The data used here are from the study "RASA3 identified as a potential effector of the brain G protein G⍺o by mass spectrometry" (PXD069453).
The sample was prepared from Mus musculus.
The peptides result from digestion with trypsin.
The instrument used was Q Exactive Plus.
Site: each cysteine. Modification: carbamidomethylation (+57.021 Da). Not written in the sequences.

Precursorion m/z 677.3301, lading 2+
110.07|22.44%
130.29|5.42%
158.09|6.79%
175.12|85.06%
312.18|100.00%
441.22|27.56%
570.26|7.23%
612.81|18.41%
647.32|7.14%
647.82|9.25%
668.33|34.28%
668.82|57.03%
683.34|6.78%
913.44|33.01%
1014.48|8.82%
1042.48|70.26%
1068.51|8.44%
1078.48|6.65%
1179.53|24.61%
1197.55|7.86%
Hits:
1. EREQQIEEHR [0.99]
Modifications: none | Elemental formula: C54H88N20O21 | Calculated monoisotopic mass: 1352.6433 Da | Mass error: +1.7 ppm | Protein match: Drebrin (Dbn1, Q9QXS6) | Residues: 227-236 | Precursor neutral mass: 1352.646 Da
Assigned peaks: 175.12 (y1 +R) | 312.18 (y2 +H) | 441.22 (y3 +E) | 570.26 (y4 +E) | 683.34 (y5 +I) | 1068.51 (y8 +EQQ) | 612.81 (y9^2 +R) | 913.44 (b7) | 1042.48 (b8 +E) | 1179.53 (b9 +H) | 158.09 (y1-NH3) | 1014.48 (a8) | 668.33 (p-H2O^2) | 668.82 (p-NH3^2) | 110.07 (immonium H)